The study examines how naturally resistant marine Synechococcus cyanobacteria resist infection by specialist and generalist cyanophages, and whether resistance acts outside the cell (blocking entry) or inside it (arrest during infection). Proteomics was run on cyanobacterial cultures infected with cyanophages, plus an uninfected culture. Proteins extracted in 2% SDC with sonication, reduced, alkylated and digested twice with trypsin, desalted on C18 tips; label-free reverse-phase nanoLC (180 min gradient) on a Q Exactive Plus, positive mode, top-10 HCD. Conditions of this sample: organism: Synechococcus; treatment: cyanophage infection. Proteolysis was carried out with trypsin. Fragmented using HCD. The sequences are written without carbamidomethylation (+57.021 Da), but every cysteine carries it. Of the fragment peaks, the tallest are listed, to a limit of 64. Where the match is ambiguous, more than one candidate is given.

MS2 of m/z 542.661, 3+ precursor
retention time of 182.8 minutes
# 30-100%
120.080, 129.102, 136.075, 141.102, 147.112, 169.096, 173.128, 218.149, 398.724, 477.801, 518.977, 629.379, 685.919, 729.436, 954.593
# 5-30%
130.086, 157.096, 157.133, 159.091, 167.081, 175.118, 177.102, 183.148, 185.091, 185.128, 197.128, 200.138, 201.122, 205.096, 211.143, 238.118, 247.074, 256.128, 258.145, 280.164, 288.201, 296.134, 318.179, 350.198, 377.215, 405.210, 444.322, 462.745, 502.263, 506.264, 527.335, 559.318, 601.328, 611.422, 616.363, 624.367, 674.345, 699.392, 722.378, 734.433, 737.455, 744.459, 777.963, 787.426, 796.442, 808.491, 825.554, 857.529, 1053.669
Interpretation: APSLGFVPLKGDILAK
Estimated probability: 99%
Not ruled out: none close
Elemental formula: C77H128N18O20
Monoisotopic mass: 1624.9552 Da
Backbone bonds with an ion: 10 of 15
Observed mass: 1624.961 Da
Explained peaks: 120.080 is imm. F, 129.102 is y1-H2O, 130.086 is y1-NH3, 141.102 is a2, 147.112 is y1, 157.096 is PS-CO internal, 157.133 is LA-CO internal, 167.081 is PS-H2O internal, 169.096 is b2, 177.102 is GF-CO internal, 183.148 is PL-CO internal, 185.091 is PS internal, 185.128 is LA internal, 197.128 is VP internal, 200.138 is y2-H2O, 201.122 is y2-NH3, 205.096 is GF internal, 211.143 is PL internal, 218.149 is y2, 238.118 is b3-H2O, 256.128 is b3, 258.145 is SLG internal, 318.179 is LGF internal, 405.210 is SLGF internal, 477.801 is y9++, 502.263 is PSLGF internal, 518.977 is y15+++, 527.335 is y10++, 601.328 is PSLGFV internal, 616.363 is y6, 624.367 is PLKGDI internal, 629.379 is y12++, 685.919 is y13++, 729.436 is y14++, 744.459 is y7, 777.963 is y15++, 954.593 is y9, 1053.669 is y10